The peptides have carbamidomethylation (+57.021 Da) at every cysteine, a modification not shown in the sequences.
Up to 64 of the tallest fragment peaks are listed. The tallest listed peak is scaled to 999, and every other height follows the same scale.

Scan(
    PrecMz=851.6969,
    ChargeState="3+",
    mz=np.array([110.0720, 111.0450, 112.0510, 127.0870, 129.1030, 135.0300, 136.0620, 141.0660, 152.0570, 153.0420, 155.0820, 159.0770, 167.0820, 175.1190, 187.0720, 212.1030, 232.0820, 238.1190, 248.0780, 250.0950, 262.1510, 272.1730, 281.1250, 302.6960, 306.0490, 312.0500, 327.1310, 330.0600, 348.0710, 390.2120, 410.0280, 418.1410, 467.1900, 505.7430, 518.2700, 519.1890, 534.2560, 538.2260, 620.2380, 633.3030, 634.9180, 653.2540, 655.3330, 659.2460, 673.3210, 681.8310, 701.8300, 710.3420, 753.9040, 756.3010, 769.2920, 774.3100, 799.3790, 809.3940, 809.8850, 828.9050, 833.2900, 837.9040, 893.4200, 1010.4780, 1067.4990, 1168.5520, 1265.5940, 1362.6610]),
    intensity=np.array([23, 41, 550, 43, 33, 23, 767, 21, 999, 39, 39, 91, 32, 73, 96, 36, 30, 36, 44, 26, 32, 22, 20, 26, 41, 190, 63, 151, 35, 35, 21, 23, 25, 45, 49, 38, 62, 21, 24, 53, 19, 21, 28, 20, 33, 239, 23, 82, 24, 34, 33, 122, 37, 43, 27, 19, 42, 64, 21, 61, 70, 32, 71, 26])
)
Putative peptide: DAAS[+79.9663]PNDQGPTGPPTGPNGSHQQSR, probability 99%
Modifications: phosphorylation on S4; Molecular formula: C99H154N35O43P; Theoretical neutral mass: 2552.0677 Da; Bond coverage: 15 of 24; Protein match: Uncharacterized protein (NCU05219, V5IP34); Neutral mass: 2552.069 Da
What each peak is:
681.83 y13^2
187.07 b2
159.08 a2
710.34 y14^2
175.12 y1
1265.59 y12
1067.50 y10
837.90 y17^2
327.13 b4-98
534.26 y10^2
1010.48 y9
633.30 y12^2
518.27 y4
505.74 y9^2
809.39 y16^2
799.38 y7
390.21 y3
673.32 y13-17^2
262.15 y2
1168.55 y11
655.33 y5
1362.66 y13
701.83 y14-17^2
110.07 H immonium
653.25 b7-98
893.42 y18-17^2
538.23 b6-98
828.91 y17-18^2

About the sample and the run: Species of origin: Neurospora crassa. Recorded for this sample: strain: FGSC 2489; genotype: wild type; medium: Vogel's salts, pre-grown on 2% sucrose; treatment: D-xylose; dose: 2 mM; time: 2 minute; extract: IMAC phosphopeptide enrichment. The peptides come from proteins digested with trypsin. Which instrument? Q Exactive.